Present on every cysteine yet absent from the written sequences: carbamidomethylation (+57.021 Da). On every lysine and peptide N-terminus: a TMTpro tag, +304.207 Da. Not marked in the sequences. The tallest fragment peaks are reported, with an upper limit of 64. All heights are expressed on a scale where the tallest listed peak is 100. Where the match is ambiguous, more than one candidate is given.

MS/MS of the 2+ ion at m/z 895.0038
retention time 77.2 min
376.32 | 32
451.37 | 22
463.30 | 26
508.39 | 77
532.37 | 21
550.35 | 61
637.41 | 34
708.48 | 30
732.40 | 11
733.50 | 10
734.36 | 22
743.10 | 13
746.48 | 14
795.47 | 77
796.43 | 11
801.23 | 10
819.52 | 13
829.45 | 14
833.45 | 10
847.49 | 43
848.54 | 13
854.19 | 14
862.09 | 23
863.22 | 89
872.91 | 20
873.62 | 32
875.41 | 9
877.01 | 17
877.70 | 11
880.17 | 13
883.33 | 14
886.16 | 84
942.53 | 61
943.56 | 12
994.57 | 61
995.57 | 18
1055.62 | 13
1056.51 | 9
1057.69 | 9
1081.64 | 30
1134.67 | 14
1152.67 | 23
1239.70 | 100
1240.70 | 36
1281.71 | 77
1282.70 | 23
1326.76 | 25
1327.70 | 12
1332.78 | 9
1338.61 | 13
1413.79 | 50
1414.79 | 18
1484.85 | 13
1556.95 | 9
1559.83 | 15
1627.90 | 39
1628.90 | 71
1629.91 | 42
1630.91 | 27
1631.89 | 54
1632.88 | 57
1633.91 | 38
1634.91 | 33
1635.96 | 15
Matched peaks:
y1 +K 451.37
y2 +G 508.39
y3 +E 637.41
y4 +A 708.48
y5 +S 795.47
y6 +F 942.53
y7 +L 1055.62
y9 +PS 1239.70
y10 +S 1326.76
y11 +S 1413.79
b1 +A 376.32
b2 +S 463.30
b3 +S 550.35
b5 +PS 734.36
b6 +L 847.49
b7 +F 994.57
b8 +S 1081.64
b9 +A 1152.67
b10 +E 1281.71
b11 +G 1338.61
b3-H2O 532.37
b6-H2O 829.45
b9-H2O 1134.67
a6 819.52
prec-H2O++ 886.16
y5 13C 796.43
b6 13C 848.54
y6 13C 943.56
b7 13C 995.57
y7 13C 1056.51
y9 13C 1240.70
b10 13C 1282.70
y10 13C 1327.70
y11 13C 1414.79
Suggested sequence: ASSPSLFSAEGK [secure, 99%]
PTMs: only the fixed ones | Theoretical neutral mass: 1787.9915 Da | Precursor error: +0.9 ppm | Share of listed intensity explained: 61% | Bonds covered: 10 of 11 | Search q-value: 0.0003 | Protein's organism: Rattus norvegicus | Order not shown by the fragments: P4-S5

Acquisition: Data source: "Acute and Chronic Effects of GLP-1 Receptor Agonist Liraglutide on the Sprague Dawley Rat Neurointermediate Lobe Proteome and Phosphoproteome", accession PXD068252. Taxon: Rattus norvegicus. Conditions of this sample: material: neurointermediate lobe of pituitary; strain: Sprague Dawley; fraction: 12. Protease for the digest: trypsin. Recorded with CID fragmentation (instrument: Orbitrap Fusion Lumos). Low-resolution MS/MS; allow 0.5 m/z on fragment masses.